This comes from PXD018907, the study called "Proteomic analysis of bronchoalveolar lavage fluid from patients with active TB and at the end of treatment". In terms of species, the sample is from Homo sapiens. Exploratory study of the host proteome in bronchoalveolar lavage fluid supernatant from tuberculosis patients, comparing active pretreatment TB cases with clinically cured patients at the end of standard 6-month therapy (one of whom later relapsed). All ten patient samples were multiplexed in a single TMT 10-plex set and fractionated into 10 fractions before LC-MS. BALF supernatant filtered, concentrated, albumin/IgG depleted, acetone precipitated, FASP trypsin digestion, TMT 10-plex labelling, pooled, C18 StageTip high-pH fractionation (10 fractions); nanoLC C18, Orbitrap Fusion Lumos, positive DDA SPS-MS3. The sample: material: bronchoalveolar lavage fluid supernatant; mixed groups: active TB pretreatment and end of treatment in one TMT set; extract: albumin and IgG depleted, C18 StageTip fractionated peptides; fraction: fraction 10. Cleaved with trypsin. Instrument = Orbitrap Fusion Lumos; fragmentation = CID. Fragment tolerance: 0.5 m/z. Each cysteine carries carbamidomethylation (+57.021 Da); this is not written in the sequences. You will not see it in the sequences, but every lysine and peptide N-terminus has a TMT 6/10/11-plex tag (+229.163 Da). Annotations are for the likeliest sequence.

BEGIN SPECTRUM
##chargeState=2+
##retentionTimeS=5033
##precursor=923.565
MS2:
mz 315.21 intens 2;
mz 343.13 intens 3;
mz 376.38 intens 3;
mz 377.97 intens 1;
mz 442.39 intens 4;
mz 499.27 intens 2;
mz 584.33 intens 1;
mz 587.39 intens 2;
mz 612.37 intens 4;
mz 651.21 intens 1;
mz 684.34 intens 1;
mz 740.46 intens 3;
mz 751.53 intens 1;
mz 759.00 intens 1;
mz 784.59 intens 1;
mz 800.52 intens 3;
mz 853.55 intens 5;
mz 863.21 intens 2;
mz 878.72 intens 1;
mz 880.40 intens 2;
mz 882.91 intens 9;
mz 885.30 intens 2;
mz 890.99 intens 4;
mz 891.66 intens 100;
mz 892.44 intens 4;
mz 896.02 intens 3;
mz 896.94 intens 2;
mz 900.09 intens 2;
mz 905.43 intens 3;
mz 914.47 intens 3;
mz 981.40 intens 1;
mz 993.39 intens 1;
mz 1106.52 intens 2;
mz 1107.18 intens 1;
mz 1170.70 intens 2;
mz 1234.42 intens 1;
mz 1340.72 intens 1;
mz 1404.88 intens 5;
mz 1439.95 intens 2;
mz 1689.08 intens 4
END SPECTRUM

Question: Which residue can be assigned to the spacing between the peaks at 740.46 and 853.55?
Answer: The gap is 113.09, which matches leucine or isoleucine (L/I), residue mass 113.08.

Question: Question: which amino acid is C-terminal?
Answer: The residue is lysine (K).

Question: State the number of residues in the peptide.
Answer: A total of 12 residues.

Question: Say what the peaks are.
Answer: 315.21 [a1]; 343.13 [b1]; 376.38 [y1]; 442.39 [b2]; 612.37 [b4]; 740.46 [b5]; 853.55 [b6]; 914.47 [precursor-H2O++]; 1404.88 [y10]

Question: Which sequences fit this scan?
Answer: LVGIQIQTLM(+15.99)QK (confident, 99%)

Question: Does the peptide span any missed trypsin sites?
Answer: Count: 0.

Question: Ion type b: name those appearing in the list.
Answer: b1, b2, b4, b5 and b6.

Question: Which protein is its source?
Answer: Transcobalamin-1 (TCN1, P20061), residues 63 to 74.